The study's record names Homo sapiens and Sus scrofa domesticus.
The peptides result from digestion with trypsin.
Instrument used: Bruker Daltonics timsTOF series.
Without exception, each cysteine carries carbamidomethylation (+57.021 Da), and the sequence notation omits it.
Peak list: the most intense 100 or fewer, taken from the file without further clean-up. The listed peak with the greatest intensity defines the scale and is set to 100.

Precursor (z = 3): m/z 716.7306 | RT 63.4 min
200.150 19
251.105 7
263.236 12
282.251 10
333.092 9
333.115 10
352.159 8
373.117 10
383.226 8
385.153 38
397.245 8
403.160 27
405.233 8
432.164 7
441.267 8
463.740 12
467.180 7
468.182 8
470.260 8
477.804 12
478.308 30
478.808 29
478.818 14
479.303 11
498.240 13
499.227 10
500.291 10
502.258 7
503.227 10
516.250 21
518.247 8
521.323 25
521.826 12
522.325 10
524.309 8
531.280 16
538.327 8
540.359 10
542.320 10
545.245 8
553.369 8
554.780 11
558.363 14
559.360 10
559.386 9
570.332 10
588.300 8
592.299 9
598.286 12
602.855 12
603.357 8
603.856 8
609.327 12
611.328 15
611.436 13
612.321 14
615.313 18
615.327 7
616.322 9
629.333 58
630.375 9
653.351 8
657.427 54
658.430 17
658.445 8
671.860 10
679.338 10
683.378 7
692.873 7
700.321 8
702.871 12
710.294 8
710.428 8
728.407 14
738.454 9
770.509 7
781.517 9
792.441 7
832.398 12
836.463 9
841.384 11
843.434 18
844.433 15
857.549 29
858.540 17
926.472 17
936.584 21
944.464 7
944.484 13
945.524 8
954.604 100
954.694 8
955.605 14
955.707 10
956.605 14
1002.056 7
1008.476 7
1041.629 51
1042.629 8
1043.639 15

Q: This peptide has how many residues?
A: It has 19 residues.

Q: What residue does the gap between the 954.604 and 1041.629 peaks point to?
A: The observed gap, 87.025, agrees with the residue mass of serine (S), 87.032.

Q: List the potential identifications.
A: ECIILVDTYSPSLVQLVAK - 99%

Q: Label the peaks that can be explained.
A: 251.11 = int YS; 385.15 = b3-H2O; 397.25 = int PSLV; 403.16 = b3; 467.18 = int DTYS; 477.80 = y9++; 498.24 = b4-H2O; 500.29 = int CIIL; 516.25 = b4; 521.32 = y10++; 521.83 = y10++ 13C; 522.33 = y10++ 13C2; 558.36 = y5; 602.86 = y11++; 603.36 = y11++ 13C; 603.86 = y11++ 13C2; 611.33 = b5-H2O; 629.33 = b5; 657.43 = y6; 658.43 = y6 13C; 728.41 = b6; 770.51 = y7; 843.43 = b7; 844.43 = b7 13C; 857.55 = y8; 926.47 = b8-H2O; 936.58 = y9-H2O; 944.48 = b8; 954.60 = y9; 955.61 = y9 13C; 956.61 = y9 13C2; 1041.63 = y10; 1042.63 = y10 13C